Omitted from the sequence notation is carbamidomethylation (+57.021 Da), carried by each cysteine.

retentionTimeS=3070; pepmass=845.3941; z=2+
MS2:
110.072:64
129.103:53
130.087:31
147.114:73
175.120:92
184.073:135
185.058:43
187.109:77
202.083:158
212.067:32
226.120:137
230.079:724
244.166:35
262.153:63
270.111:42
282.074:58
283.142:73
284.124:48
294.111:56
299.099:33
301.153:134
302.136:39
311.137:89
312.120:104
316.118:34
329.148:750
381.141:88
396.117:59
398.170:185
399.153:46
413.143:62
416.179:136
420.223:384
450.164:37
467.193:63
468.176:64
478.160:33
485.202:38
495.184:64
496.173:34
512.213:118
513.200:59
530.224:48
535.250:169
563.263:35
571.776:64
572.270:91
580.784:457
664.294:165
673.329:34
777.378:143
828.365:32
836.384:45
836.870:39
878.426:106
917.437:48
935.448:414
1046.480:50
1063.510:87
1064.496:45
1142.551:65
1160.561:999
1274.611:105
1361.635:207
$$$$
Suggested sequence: NDVSNPQGTLQ[Deamidated]DGTSR (99%)
Formula: C66H108N22O30
Calculated monoisotopic mass: 1688.7602 Da
Mass error: +8.0 ppm
Taxon: Homo sapiens
Precursor neutral mass: 1688.774 Da
Order taken from the database: N1-D2, G13-T14
Marked peaks:
175.120,y1
187.109,VS internal
202.083,a2
212.067,b2-H2O
226.120,PQ internal
230.079,b2
262.153,y2
283.142,PQG internal
284.124,DVS-H2O internal
301.153,a3
302.136,DVS internal
311.137,b3-H2O
312.120,b3-NH3
329.148,b3
398.170,b4-H2O
399.153,b4-NH3
416.179,b4
420.223,y4
512.213,b5-H2O
513.200,b5-NH3
530.224,b5
535.250,y5
571.776,y11-H2O++
572.270,y11-NH3++
580.784,y11++
664.294,y6
777.378,y7
836.384,precursor-H2O++
878.426,y8
917.437,y9-H2O
935.448,y9
1046.480,y10-NH3
1063.510,y10
1142.551,y11-H2O
1160.561,y11
1274.611,y12
1361.635,y13

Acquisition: Organism of origin: Homo sapiens. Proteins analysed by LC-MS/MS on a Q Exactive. Conditions of this sample: method: Q Exactive, LC-MS/MS. Peptides were produced with trypsin as the protease. Fragmentation = HCD.